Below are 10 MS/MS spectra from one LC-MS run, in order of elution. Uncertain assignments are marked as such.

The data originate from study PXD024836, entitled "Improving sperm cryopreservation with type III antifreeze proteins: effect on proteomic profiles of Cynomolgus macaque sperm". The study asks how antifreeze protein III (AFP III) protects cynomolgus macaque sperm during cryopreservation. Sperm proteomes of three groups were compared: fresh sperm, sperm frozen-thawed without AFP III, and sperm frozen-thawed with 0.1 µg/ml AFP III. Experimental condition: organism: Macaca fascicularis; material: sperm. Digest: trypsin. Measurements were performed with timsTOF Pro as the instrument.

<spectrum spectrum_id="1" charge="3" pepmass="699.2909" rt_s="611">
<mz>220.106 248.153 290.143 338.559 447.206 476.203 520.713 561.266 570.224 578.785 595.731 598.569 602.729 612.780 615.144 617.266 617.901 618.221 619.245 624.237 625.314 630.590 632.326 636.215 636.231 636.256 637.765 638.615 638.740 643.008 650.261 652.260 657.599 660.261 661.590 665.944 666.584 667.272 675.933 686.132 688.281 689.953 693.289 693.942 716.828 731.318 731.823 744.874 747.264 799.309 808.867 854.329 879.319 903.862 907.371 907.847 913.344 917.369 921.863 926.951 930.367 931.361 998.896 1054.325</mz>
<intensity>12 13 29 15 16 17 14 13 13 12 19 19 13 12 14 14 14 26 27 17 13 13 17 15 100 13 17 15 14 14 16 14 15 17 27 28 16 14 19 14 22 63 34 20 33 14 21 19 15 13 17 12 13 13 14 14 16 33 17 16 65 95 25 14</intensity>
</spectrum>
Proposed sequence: VHKEC[Carbamidomethyl]C[Carbamidomethyl]HGDLLE[Dehydrated]C[Carbamidomethyl]ADDR - 30%; else VHKEC[Carbamidomethyl]C[Carbamidomethyl]HGD[Dehydrated]LLEC[Carbamidomethyl]ADDR - 5%
Matched peaks, assuming the first:
y2: 290.143
y4: 476.203
y5-H2O: 618.221
y5: 636.231
prec-H2O³⁺: 693.289
y6: 747.264
b15²⁺: 903.862
y15²⁺: 930.367
y16²⁺: 998.896

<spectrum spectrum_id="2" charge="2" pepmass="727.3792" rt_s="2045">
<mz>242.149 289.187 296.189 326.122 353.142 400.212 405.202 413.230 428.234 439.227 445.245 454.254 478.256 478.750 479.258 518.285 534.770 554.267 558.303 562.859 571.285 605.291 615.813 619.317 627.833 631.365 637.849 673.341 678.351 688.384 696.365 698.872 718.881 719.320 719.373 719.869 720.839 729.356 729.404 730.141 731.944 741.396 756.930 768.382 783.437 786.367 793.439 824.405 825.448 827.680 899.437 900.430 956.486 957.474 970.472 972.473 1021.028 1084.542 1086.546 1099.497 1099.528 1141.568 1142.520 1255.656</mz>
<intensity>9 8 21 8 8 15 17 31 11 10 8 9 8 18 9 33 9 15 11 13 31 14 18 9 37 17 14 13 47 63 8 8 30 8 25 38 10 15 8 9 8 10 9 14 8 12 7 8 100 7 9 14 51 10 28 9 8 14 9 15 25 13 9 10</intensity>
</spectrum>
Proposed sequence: VAAIEALN[Ammonia-loss]DGELQK - 20%; else VAAIEALNDGELQ[Ammonia-loss]K - 10%
Matched peaks, assuming the first:
b3: 242.149
y7: 786.367
y8: 899.437
y9: 970.472
y10: 1099.528

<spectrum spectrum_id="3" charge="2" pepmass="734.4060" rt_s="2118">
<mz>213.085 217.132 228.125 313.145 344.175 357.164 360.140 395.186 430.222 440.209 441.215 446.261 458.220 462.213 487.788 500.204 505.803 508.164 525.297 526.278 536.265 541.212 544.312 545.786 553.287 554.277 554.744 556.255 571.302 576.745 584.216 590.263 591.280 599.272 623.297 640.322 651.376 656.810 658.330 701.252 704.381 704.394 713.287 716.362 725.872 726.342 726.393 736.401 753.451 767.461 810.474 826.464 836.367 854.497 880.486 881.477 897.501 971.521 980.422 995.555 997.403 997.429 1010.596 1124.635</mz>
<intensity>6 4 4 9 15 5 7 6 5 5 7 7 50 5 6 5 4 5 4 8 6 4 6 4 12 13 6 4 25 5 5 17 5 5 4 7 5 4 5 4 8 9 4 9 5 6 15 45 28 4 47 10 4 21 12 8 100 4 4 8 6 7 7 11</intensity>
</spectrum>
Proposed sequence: ETLNISGPPLK[Carbamyl]AGK - 35%
Matched peaks:
b2-H2O: 213.085
b3: 344.175
a4: 430.222
b4-H2O: 440.209
y4: 446.261
b4: 458.220
y10²⁺: 505.803
b5-H2O: 553.287
b5-NH3: 554.277
b5: 571.302
b6-H2O: 640.322
b6: 658.330
y7: 753.451
y8: 810.474
y9-NH3: 880.486
y9: 897.501
y10: 1010.596
y11: 1124.635

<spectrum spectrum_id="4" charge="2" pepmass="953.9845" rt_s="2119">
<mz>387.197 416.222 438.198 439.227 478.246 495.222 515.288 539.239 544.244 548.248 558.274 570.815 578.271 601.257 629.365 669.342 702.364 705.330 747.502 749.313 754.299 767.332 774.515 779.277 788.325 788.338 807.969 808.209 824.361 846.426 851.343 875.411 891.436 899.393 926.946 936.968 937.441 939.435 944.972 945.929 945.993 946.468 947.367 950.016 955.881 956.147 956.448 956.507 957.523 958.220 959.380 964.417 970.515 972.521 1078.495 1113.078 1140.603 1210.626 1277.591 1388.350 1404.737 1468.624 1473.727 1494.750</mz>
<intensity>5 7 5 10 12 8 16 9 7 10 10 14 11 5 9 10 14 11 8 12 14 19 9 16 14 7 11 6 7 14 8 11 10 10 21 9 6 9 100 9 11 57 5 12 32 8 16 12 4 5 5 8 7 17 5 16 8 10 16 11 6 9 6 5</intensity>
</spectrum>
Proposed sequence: TTTTTSSSGLGSPTIVGSPR - 60%
Matched peaks:
y4: 416.222
y5: 515.288
y12²⁺: 570.815
b8-H2O: 749.313
b8: 767.332
b9: 824.361
b10: 937.441
prec-H2O²⁺: 944.972
y10: 970.515
y13-NH3: 1210.626
b16-H2O: 1473.727

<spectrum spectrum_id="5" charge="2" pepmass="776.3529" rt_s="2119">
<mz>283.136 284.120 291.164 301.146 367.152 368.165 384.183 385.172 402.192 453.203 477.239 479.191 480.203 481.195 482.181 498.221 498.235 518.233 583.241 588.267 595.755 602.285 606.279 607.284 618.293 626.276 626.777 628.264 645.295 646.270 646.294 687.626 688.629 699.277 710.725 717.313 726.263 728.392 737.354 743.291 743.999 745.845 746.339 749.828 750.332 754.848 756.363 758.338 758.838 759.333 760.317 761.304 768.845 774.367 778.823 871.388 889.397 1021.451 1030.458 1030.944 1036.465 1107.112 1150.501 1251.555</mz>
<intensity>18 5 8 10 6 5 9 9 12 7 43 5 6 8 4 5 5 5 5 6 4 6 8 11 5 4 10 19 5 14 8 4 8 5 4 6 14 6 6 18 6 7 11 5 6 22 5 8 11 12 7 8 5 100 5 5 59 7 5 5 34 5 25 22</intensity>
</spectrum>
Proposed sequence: EK[Carbamyl]TNFDPAEWGSK - 85%; else [Carbamyl]-EKTNFDPAEWGSK - 5%
Chemical formula: C68H98N18O24
Calculated mass: 1550.7001 Da
Matched peaks, assuming the first:
b2-H2O: 283.136
b2-NH3: 284.120
y3: 291.164
b2: 301.146
b3-H2O: 384.183
b3-NH3: 385.172
b3: 402.192
y4: 477.239
b4-H2O: 498.221
y5-H2O: 588.267
y5: 606.279
y11²⁺: 626.276
int. PAEWGS: 628.264
b5-H2O: 645.295
b5-NH3: 646.270
y7-H2O: 756.363
b6-H2O: 760.317
b6-NH3: 761.304
y7: 774.367
y8-H2O: 871.388
y8: 889.397
y9: 1036.465
y10: 1150.501
y11: 1251.555

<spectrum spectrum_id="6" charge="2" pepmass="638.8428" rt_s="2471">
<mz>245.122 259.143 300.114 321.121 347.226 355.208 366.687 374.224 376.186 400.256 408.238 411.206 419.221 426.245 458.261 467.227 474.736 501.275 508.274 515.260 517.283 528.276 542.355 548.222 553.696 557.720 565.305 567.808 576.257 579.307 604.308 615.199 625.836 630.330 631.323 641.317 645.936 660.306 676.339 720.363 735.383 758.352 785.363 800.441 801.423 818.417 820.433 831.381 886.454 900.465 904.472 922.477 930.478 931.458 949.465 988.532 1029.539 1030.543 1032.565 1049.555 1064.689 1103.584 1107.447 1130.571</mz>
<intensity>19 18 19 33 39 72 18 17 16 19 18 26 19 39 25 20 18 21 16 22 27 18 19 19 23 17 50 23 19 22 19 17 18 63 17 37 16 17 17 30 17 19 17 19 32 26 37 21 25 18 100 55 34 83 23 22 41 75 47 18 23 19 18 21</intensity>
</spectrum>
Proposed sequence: FPKAEFVE[Dehydrated]VTK - 65%; else FPKAE[Dehydrated]FVEVTK - 20%
Matched peaks, assuming the first:
b2: 245.122
y3: 347.226
b3-H2O: 355.208
int. EFV: 376.186
b4-H2O: 426.245
y4: 458.261
y9-NH3²⁺: 508.274
b9²⁺: 515.260
y10²⁺: 565.305
prec-NH3²⁺: 630.330
b6: 720.363
b7-H2O: 801.423
y8-H2O: 886.454
y8: 904.472
b8: 930.478
b9: 1029.539
y9: 1032.565
b10: 1130.571

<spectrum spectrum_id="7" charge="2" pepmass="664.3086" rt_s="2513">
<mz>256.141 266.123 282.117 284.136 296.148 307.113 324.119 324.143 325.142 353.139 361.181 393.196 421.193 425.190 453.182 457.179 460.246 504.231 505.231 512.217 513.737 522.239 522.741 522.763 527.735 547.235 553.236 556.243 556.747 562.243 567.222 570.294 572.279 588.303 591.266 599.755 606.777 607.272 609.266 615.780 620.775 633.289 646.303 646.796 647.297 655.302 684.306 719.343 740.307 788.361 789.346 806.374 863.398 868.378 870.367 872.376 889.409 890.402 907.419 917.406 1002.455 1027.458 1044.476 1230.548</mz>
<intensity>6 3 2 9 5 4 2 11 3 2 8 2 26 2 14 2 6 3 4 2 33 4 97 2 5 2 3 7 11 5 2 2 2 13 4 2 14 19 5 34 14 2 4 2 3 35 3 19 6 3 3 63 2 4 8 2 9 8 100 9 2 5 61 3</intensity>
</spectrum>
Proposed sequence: PWHTSMQVADR - 99%
Chemical formula: C57H86N18O17S
Calculated mass: 1326.6139 Da
Matched peaks:
a2: 256.141
b2-H2O: 266.123
b2: 284.136
int. WH-CO: 296.148
int. WH: 324.143
y3: 361.181
a3: 393.196
b3: 421.193
int. WHT: 425.190
int. HTSM: 457.179
y4: 460.246
b4-H2O: 504.231
int. WHTS: 512.217
y9-H2O²⁺: 513.737
b4: 522.239
y9²⁺: 522.741
y5-H2O: 570.294
y5: 588.303
b5-H2O: 591.266
y10-H2O²⁺: 606.777
y10-NH3²⁺: 607.272
b5: 609.266
y10²⁺: 615.780
prec-H2O²⁺: 655.302
y6: 719.343
b6: 740.307
y7-H2O: 788.361
y7-NH3: 789.346
y7: 806.374
y8-H2O: 889.409
y8: 907.419
y9-NH3: 1027.458
y9: 1044.476
y10: 1230.548

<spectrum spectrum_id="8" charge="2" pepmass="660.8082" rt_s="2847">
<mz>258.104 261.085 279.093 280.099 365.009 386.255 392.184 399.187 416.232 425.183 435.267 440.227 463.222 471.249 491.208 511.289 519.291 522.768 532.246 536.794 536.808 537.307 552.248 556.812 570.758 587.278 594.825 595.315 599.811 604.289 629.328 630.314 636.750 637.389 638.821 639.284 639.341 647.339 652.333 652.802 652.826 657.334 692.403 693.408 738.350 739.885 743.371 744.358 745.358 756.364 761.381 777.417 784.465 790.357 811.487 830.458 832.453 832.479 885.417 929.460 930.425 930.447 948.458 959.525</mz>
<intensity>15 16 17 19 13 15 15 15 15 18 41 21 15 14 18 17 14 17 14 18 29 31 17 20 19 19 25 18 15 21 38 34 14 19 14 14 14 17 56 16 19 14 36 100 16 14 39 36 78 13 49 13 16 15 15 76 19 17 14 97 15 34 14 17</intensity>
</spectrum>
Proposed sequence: none found

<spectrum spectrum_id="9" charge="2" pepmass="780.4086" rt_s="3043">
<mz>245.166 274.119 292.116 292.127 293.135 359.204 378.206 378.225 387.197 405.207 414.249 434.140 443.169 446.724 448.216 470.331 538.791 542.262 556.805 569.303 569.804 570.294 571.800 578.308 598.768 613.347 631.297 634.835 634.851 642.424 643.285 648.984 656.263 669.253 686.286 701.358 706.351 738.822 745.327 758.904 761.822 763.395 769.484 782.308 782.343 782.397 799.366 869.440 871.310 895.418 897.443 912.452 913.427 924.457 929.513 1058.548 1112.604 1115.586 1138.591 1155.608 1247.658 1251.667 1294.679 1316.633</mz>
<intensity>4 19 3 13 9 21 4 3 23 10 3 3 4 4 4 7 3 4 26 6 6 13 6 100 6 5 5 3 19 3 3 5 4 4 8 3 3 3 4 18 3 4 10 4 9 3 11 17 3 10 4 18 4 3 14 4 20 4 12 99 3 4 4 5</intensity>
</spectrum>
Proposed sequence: GFSIPEC[Carbamidomethyl]QK[Carbamyl]LLPK - 90%
Chemical formula: C70H114N18O20S
Calculated mass: 1558.8177 Da
Matched peaks:
b3-H2O: 274.119
b3: 292.127
b4-H2O: 387.197
b4: 405.207
y4: 470.331
y9-H2O²⁺: 569.303
y9-NH3²⁺: 569.804
y9²⁺: 578.308
b6: 631.297
y10²⁺: 634.851
int. PEC[Carbamidomethyl]QK[Carbamyl]: 686.286
y6: 769.484
int. PEC[Carbamidomethyl]QK[Carbamyl]L: 799.366
y7: 929.513
y8: 1058.548
y9-NH3: 1138.591
y9: 1155.608
y10-NH3: 1251.667
b11: 1316.633

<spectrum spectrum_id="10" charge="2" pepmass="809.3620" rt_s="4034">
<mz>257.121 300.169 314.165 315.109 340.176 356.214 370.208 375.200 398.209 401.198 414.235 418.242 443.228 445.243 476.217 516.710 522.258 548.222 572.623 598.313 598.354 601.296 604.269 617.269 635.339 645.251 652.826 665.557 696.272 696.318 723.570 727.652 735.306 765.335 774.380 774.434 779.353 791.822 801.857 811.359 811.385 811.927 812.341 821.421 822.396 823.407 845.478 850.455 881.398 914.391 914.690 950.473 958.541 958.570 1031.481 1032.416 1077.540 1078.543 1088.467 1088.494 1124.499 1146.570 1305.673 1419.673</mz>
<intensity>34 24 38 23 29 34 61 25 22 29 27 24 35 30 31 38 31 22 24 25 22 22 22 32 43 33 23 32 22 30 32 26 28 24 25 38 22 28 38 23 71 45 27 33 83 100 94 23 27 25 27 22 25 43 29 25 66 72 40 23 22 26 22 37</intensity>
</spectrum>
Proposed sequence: LANAC[Carbamidomethyl]GPC[Carbamidomethyl]IGQWDR - 70%
Matched peaks:
b4: 370.208
y3: 476.217
y6: 774.380
y8: 1031.481
y9: 1088.494
b11-H2O: 1124.499